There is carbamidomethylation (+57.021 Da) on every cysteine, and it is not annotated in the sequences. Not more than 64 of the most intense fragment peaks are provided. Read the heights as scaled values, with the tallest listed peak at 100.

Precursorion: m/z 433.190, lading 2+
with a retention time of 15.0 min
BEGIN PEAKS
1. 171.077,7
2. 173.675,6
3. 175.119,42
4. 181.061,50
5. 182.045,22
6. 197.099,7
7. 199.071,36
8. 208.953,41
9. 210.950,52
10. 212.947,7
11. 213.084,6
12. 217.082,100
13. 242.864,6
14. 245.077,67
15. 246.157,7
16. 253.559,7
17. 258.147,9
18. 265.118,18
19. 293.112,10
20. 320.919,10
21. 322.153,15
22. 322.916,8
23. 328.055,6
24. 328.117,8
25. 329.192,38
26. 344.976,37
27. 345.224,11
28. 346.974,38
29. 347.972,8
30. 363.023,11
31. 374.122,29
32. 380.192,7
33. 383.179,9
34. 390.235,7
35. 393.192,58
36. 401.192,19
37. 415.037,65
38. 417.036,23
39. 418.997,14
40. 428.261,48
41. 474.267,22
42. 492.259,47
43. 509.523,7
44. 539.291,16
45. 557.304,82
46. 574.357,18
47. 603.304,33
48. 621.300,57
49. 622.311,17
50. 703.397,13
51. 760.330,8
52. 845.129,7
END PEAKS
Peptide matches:
#1 DEEVAM(+15.99)R: 99%
Modified residues: oxidation on M6; Chemical formula: C33H56N10O15S; Share of listed intensity explained: 46%; Source protein: 2-oxoglutarate:ferredoxin oxidoreductase (aq_1166, O67228); Protein positions: 45-51; Termini: one end was not made by the enzyme; Stretches of unproven order: D1-E2
Annotated peaks:
BEGIN PEAKS
1. 171.077,7 unassigned
2. 173.675,6 unassigned
3. 175.119,42 y1
4. 181.061,50 unassigned
5. 182.045,22 unassigned
6. 197.099,7 unassigned
7. 199.071,36 unassigned
8. 208.953,41 unassigned
9. 210.950,52 unassigned
10. 212.947,7 unassigned
11. 213.084,6 unassigned
12. 217.082,100 a2
13. 242.864,6 unassigned
14. 245.077,67 b2
15. 246.157,7 unassigned
16. 253.559,7 unassigned
17. 258.147,9 unassigned
18. 265.118,18 unassigned
19. 293.112,10 unassigned
20. 320.919,10 unassigned
21. 322.153,15 y2
22. 322.916,8 unassigned
23. 328.055,6 unassigned
24. 328.117,8 unassigned
25. 329.192,38 y3-64
26. 344.976,37 unassigned
27. 345.224,11 unassigned
28. 346.974,38 unassigned
29. 347.972,8 unassigned
30. 363.023,11 unassigned
31. 374.122,29 b3
32. 380.192,7 unassigned
33. 383.179,9 unassigned
34. 390.235,7 unassigned
35. 393.192,58 y3
36. 401.192,19 p-64^2+
37. 415.037,65 unassigned
38. 417.036,23 unassigned
39. 418.997,14 unassigned
40. 428.261,48 y4-64
41. 474.267,22 unassigned
42. 492.259,47 y4
43. 509.523,7 unassigned
44. 539.291,16 unassigned
45. 557.304,82 y5-64
46. 574.357,18 unassigned
47. 603.304,33 unassigned
48. 621.300,57 y5
49. 622.311,17 unassigned
50. 703.397,13 unassigned
51. 760.330,8 unassigned
52. 845.129,7 unassigned
END PEAKS

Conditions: Sample: Aquifex aeolicus. Sample conditions: strain: VF5; material: cells; medium: SME mineral medium with thiosulfate under H2/CO2; time: late exponential phase; extract: total protein extract (5% SDS), S-Trap digestion. Proteolysis was carried out with trypsin. Setup: Q Exactive, HCD.